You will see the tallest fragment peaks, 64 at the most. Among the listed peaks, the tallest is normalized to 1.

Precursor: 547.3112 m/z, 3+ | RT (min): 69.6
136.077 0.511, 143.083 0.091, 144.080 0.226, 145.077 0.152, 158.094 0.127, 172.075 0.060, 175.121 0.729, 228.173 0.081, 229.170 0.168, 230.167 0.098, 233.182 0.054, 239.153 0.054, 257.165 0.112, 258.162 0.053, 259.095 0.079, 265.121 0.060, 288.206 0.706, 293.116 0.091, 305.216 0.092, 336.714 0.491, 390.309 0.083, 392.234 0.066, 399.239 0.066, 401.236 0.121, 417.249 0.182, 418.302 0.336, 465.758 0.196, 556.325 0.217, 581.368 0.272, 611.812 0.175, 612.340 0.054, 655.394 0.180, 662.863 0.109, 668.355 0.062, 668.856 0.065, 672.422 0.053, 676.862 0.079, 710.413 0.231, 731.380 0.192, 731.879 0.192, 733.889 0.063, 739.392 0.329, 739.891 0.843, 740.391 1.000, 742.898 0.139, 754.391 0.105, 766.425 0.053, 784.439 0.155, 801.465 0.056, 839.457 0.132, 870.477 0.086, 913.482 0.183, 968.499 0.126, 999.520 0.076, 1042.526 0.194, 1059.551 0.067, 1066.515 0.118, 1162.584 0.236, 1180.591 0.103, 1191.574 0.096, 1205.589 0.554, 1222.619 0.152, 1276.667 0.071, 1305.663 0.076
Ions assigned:
175.121 → y1 +R
288.206 → y2 +L
417.249 → y3 +E
672.422 → y5 +VR
336.714 → y5++
801.465 → y6 +E
401.236 → y6++
465.758 → y7++ +E
1059.551 → y8 +E
1222.619 → y9 +Y
611.812 → y9++
418.302 → b1 +(tmtpro)-I
581.368 → b2 +Y
710.413 → b3 +E
839.457 → b4 +E
968.499 → b5 +E
612.340 → b7++ +VR
676.862 → b8++ +E
158.094 → y1-NH3
399.239 → y3-H2O
556.325 → y4-NH3
655.394 → y5-NH3
784.439 → y6-NH3
392.234 → y6-H2O++
913.482 → y7-NH3
1042.526 → y8-NH3
1205.589 → y9-NH3
390.309 → a1
259.095 → internal EE
265.121 → internal YE-CO
293.116 → internal YE
136.077 → immonium Y
305.216 → intact tag
Peptide candidates: {"(tmtpro)-IYEEEVRELR": "almost certain"}
Mods: a TMTpro tag on the N-terminus; Mass error: +13.2 ppm; Share of listed intensity explained: 57%; Species: Mus musculus; Precursor neutral mass: 1638.912 Da

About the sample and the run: This one is from Mus musculus. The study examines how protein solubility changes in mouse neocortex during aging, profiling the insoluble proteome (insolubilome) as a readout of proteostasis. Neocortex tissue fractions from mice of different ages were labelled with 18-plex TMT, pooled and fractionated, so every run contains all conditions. Protease: trypsin. How were the spectra acquired? On Orbitrap Exploris 480, using HCD.